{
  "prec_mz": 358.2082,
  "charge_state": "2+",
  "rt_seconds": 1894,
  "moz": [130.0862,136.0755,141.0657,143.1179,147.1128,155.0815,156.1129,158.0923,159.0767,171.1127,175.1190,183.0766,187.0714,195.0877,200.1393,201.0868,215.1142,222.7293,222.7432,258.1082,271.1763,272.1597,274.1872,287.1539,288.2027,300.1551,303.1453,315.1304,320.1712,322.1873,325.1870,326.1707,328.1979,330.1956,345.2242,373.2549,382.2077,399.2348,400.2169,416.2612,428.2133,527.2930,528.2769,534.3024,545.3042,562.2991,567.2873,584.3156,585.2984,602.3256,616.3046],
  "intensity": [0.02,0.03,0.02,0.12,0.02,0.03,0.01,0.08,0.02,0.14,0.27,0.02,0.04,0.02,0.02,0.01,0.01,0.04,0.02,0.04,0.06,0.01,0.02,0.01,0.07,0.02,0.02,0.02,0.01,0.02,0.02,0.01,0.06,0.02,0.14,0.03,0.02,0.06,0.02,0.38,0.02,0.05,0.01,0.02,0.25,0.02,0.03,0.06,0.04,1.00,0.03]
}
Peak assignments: 175.1190: y1 +R | 288.2027: y2 +L | 345.2242: y3 +G | 416.2612: y4 +A | 545.3042: y5 +E | 602.3256: y6 +G | 171.1127: b2 +LG | 300.1551: b3 +E | 428.2133: b5 +AG | 158.0923: y1-NH3 | 271.1763: y2-NH3 | 328.1979: y3-NH3 | 399.2348: y4-NH3 | 527.2930: y5-H2O | 528.2769: y5-NH3 | 584.3156: y6-H2O | 585.2984: y6-NH3 | 143.1179: a2 | 272.1597: a3 | 400.2169: a5 | 159.0767: internal-GE-CO | 183.0766: internal-EA-H2O | 187.0714: internal-GE | 201.0868: internal-EA | 258.1082: internal-GEA | 315.1304: internal-GEAG
Best candidate: LGEAGLR
Certainty: 0.99
Modified residues: none | Elemental formula: C30H54N10O10 | Precursor mass error: -0.8 ppm | Intensity explained: 85% | Bond coverage: 6 of 6 | Source protein: D-3-phosphoglycerate dehydrogenase (KK1_000049, A0A151SGE6) | Residues: 81-87 | Protein's organism: Cajanus cajan | Neutral mass: 714.402 Da

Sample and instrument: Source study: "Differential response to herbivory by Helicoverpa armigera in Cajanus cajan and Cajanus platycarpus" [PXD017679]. Sample organism: Cajanus cajan. Conditions of this sample: material: leaf. Digestion of the proteins employed trypsin. The peptides were measured on Q Exactive HF.